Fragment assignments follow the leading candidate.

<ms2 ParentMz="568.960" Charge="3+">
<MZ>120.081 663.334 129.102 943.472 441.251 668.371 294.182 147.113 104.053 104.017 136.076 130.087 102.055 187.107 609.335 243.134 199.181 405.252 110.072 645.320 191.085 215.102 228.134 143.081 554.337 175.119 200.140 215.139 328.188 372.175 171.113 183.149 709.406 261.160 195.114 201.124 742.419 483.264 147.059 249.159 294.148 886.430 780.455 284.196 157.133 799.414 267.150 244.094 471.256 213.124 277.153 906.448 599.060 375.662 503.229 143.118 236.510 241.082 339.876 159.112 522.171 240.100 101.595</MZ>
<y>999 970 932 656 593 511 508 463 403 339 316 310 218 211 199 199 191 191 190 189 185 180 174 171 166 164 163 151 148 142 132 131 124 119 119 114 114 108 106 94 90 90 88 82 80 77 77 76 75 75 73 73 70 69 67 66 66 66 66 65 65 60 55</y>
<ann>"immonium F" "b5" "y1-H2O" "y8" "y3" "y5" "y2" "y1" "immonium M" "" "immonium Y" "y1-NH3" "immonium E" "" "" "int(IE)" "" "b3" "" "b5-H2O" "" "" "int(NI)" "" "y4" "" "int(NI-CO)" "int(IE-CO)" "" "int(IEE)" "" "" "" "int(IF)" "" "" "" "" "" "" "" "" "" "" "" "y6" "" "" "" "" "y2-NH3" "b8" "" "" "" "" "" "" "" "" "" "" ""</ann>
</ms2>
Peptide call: KYIEEVGSMNIFFK (firm)
Formula: C80H121N17O22S; Monoisotopic mass: 1703.8593 Da; Share of listed intensity explained: 66%; Bonds covered: 9 of 13; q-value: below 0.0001; Neutral mass: 1703.858 Da

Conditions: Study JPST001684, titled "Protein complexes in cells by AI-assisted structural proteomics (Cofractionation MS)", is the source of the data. The sample material stems from Bacillus subtilis subsp. subtilis str. 168. The peptides come from proteins digested with trypsin. Spectrometer: Q Exactive.